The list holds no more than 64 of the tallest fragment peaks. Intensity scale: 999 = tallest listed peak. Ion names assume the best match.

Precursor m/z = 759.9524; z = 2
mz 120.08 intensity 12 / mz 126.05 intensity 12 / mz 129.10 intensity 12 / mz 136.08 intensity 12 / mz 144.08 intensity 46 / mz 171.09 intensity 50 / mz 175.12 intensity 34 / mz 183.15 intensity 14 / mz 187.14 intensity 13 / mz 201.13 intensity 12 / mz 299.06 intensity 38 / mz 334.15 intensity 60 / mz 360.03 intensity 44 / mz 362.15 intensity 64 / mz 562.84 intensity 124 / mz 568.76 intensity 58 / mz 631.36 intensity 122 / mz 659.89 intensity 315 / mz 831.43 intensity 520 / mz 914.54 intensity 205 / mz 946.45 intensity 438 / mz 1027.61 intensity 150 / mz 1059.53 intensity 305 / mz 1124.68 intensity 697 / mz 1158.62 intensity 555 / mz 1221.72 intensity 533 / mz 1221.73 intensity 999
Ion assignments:
* 175.12 = y1
* 201.13 = b2
* 562.84 = y11++
* 659.89 = y13++
* 914.54 = y9
* 1027.61 = y10
* 1124.68 = y11
* 1221.73 = y12
Proposed sequence: VTPPPLGTGLQVALR (90%)
Molecular formula: C69H119N19O19 | Calculated monoisotopic mass: 1517.8930 Da | Mass error: -1.8 ppm | Explained intensity: 47% | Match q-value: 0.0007 | Source protein: Beta-adaptin appendage C-terminal subdomain domain-containing protein (CHLRE_11g478156v5, A0A2K3D8H2) | Species: Chlamydomonas reinhardtii | Neutral mass: 1517.890 Da

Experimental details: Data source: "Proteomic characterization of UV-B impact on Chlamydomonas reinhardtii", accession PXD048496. Organism(s): Chlamydomonas reinhardtii. Conditions of this sample: material: cells, membrane-enriched pellet; treatment: control (UV-B blocked); time: 16 h; medium: High Salt Medium. Digestion was done with trypsin. Acquired on Q Exactive HF.